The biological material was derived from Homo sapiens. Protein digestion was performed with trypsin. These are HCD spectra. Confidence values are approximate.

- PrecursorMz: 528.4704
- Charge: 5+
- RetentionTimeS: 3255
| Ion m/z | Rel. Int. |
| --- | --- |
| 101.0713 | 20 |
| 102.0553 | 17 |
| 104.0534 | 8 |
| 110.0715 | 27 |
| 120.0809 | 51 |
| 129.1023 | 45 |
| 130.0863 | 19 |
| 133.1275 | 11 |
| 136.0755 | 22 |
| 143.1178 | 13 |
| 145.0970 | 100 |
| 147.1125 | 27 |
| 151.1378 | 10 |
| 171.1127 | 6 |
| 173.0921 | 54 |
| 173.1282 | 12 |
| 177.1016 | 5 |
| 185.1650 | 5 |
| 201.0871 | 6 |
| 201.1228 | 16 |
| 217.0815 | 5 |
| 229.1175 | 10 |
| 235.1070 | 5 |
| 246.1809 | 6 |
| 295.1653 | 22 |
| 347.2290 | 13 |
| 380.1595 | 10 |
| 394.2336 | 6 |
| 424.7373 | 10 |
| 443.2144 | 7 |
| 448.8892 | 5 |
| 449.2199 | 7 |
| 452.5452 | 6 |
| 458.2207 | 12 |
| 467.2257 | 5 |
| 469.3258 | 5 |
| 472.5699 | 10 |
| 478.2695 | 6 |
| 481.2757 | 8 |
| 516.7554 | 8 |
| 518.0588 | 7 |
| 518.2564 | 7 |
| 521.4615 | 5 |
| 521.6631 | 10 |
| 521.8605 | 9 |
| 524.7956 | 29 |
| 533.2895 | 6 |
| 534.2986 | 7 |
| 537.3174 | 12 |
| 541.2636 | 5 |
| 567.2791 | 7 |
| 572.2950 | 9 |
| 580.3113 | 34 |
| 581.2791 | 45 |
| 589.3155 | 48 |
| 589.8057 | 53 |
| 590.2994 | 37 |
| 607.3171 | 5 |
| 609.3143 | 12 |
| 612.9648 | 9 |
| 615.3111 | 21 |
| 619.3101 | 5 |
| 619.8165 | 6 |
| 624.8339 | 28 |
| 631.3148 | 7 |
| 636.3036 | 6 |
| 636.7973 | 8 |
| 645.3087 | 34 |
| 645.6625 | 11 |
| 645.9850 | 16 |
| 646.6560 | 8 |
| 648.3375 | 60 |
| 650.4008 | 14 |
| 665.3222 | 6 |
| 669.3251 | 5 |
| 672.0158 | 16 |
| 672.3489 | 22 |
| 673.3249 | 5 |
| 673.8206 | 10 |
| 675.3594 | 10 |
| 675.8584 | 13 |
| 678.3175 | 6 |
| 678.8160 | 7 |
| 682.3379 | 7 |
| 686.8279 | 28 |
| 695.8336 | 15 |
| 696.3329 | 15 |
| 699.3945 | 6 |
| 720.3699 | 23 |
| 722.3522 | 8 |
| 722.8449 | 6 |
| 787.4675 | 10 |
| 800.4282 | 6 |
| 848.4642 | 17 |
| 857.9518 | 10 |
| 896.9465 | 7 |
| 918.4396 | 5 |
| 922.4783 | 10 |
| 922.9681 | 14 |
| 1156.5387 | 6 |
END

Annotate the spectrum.
101.0713 [immonium Q], 102.0553 [immonium E], 104.0534 [immonium M], 120.0809 [immonium F], 129.1023 [y1-H2O], 130.0863 [y1-NH3], 147.1125 [y1], 177.1016 [a2], 246.1809 [y2], 347.2290 [y3], 424.7373 [y7^2], 478.2695 [y4], 481.2757 [y8^2], 516.7554 [b9^2], 524.7956 [y9^2], 580.3113 [y10-H2O^2], 581.2791 [b10^2], 589.3155 [y10^2], 615.3111 [b6-NH3], 624.8339 [y11^2], 636.3036 [b11-H2O^2], 636.7973 [b11-NH3^2], 645.3087 [b11^2], 675.3594 [y12^2], 675.8584 [y12^2+i], 686.8279 [b12-H2O^2], 695.8336 [b12^2], 696.3329 [b12^2+i], 720.3699 [y6], 722.3522 [b13-H2O^2], 722.8449 [b13-NH3^2], 848.4642 [y7]

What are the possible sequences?
* FGGKELRDEEQTAESIKNQMTVK (near certain, 99%)

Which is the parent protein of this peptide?
DNA replication licensing factor MCM6 (MCM6, Q14566), residues 310 to 332.

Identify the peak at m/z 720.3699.
The peak at m/z 720.3699 belongs to y6, i.e. the last 6 residues (NQMTVK), charge 1+.

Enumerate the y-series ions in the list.
y1, y2, y3, y4, y6, y7, y8, y9, y10, y11 and y12.